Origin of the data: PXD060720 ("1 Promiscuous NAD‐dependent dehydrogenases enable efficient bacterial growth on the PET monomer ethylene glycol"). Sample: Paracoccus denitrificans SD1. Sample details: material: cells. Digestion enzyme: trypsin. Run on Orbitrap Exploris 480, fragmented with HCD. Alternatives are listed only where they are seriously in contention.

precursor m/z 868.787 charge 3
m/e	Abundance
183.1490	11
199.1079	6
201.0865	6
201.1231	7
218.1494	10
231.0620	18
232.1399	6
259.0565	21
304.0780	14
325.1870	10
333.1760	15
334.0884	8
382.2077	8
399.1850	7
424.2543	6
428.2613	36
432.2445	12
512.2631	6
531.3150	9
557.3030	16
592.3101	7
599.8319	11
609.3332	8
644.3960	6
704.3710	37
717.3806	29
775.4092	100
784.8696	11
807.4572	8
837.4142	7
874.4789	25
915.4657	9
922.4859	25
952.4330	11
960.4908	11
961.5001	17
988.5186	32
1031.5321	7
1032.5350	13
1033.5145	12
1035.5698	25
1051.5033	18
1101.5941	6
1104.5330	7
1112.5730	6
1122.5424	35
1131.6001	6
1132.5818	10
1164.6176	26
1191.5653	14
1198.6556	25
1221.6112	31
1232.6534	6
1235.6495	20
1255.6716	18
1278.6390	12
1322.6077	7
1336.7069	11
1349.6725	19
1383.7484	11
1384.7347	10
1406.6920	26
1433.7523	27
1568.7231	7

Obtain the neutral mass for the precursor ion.
First m/z − 1.00728, then × 3: 2603.339 Da.

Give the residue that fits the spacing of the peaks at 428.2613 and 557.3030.
The residue matching the gap of 129.0417 is glutamate (E), residue mass 129.0426.

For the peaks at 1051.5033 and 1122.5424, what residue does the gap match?
The difference is 71.0391, which corresponds to alanine (A), residue mass 71.0371.

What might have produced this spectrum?
AETGEVLHDVAVGAGPLNVAFEPVGR
Confidence: 99%

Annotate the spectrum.
201.0865 b2+; 232.1399 y2+; 325.1870 int(PLN); 382.2077 int(GPLN); 424.2543 int(PLNV); 428.2613 y4+; 557.3030 y5+; 599.8319 y11++; 704.3710 y6+; 775.4092 y7+; 837.4142 b8+; 874.4789 y8+; 915.4657 b19++; 952.4330 b9+; 988.5186 y9+; 1051.5033 b10+; 1101.5941 y10+; 1104.5330 b11-H2O+; 1122.5424 b11+; 1198.6556 y11+; 1221.6112 b12+; 1255.6716 y12+; 1278.6390 b13+; 1349.6725 b14+; 1383.7484 y14+; 1406.6920 b15+

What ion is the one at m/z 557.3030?
The peak at m/z 557.3030 is y5+: the last 5 residues (EPVGR), charge 1+.

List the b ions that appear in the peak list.
b2, b8, b9, b10, b11, b12, b13, b14, b15 and b19.